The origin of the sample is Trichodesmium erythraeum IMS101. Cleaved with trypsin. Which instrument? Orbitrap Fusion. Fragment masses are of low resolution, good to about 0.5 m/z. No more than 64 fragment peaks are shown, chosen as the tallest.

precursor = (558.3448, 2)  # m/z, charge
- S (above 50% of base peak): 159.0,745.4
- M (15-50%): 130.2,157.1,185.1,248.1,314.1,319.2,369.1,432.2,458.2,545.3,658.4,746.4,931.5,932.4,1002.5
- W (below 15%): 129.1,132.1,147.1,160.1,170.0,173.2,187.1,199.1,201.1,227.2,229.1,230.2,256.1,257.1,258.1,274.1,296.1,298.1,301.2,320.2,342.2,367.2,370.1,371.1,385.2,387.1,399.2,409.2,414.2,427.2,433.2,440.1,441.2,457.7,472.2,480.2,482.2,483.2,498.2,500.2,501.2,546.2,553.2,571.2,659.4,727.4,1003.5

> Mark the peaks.
| m/z | ion |
|---|---|
| 147.1 | y1 |
| 248.1 | y2 |
| 319.2 | y3 |
| 432.2 | y4 |
| 545.3 | y5 |
| 658.4 | y6 |
| 745.4 | y7 |
| 931.5 | y8 |
| 1002.5 | y9 |
| 185.1 | b2 |
| 371.1 | b3 |
| 458.2 | b4 |
| 571.2 | b5 |
| 129.1 | y1-H2O |
| 230.2 | y2-H2O |
| 301.2 | y3-H2O |
| 414.2 | y4-H2O |
| 727.4 | y7-H2O |
| 440.1 | b4-H2O |
| 553.2 | b5-H2O |
| 157.1 | a2 |
| 159.0 | immonium W |
| 433.2 | y4+i |
| 546.2 | y5+i |
| 659.4 | y6+i |
| 746.4 | y7+i |
| 932.4 | y8+i |
| 1003.5 | y9+i |

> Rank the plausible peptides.
LAWSIIIATK, probability 0.99

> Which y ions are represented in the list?
y1, y2, y3, y4, y5, y6, y7, y8 and y9.

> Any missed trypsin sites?
No missed sites.

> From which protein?
Phycobilisome linker polypeptide (Tery_3909, Q10XT2), residues 125 to 134.

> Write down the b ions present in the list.
b2, b3, b4 and b5.